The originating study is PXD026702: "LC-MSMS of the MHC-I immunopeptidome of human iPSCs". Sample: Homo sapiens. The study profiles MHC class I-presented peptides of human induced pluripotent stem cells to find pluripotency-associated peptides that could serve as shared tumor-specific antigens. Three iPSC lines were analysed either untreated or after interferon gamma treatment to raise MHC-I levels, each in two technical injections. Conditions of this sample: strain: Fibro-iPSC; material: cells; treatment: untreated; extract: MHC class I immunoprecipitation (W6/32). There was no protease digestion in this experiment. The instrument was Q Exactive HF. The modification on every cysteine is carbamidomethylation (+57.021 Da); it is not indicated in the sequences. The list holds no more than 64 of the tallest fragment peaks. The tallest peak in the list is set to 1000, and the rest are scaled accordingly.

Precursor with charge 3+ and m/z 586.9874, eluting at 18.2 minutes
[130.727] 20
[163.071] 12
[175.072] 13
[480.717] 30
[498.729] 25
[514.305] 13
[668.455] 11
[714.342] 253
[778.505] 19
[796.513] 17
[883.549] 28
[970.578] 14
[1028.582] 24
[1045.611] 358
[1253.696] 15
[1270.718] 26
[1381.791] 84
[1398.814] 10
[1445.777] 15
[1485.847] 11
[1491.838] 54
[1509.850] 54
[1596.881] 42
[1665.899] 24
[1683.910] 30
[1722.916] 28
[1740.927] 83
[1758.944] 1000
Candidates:
#1 IAEERDKRLAAKQSSG | good, 90%
Elemental formula: C72H127N25O26
Mass error: +1.1 ppm
Explained intensity: 86%
Neutral mass: 1757.940 Da
Annotated peaks:
1758.944,parent
1045.611,y10
714.342,b6
1381.791,b12
1491.838,b13-H2O
1509.850,b13
1596.881,b14
1683.910,b15
1028.582,y10-NH3
1665.899,b15-H2O
1445.777,y13
1253.696,b11
175.072,int SS
514.305,y10-H2O++
163.071,y2